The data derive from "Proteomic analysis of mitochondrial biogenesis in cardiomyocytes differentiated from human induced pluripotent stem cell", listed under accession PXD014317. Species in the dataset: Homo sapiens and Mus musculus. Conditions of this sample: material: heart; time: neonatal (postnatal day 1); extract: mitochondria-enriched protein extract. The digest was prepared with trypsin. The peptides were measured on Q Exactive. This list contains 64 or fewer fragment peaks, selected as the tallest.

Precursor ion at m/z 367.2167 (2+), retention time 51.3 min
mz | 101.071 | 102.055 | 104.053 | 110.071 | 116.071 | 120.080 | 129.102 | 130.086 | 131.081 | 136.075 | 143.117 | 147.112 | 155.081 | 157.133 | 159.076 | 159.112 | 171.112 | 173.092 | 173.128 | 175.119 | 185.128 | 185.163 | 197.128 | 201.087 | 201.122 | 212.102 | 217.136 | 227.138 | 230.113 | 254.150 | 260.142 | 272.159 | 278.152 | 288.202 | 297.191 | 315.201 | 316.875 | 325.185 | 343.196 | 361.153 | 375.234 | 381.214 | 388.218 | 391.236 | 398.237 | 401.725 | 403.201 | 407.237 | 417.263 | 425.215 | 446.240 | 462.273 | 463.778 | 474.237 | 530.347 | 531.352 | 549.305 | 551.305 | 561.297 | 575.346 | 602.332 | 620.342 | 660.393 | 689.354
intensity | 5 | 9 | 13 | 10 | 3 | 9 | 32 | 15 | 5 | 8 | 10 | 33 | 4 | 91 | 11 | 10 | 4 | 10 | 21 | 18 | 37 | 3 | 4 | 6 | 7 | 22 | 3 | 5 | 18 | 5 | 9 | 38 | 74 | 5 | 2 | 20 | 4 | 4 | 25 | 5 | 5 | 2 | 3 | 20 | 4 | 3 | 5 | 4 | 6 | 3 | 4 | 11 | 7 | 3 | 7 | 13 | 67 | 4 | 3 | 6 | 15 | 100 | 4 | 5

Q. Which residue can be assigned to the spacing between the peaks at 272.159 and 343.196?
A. The spacing of 71.037 matches alanine (A), whose residue mass is 71.037.

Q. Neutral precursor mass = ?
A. 732.419 Da, the result of (m/z minus 1.00728) times 2.

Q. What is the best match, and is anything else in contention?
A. IASAIMK
How sure: 0.99

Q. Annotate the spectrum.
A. 104.05 immonium M, 129.10 y1-H2O+, 130.09 y1-NH3+, 131.08 internal-AS-CO, 147.11 y1+, 157.13 a2+, 159.08 internal-AS, 185.13 b2+, 212.10 internal-ASA-H2O, 230.11 internal-ASA, 254.15 b3-H2O+, 260.14 y2-H2O+, 272.16 b3+, 278.15 y2+, 315.20 a4+, 325.19 b4-H2O+, 343.20 b4+, 391.24 y3+, 403.20 internal-SAIM, 462.27 y4+, 549.31 y5+, 602.33 y6-H2O+, 620.34 y6+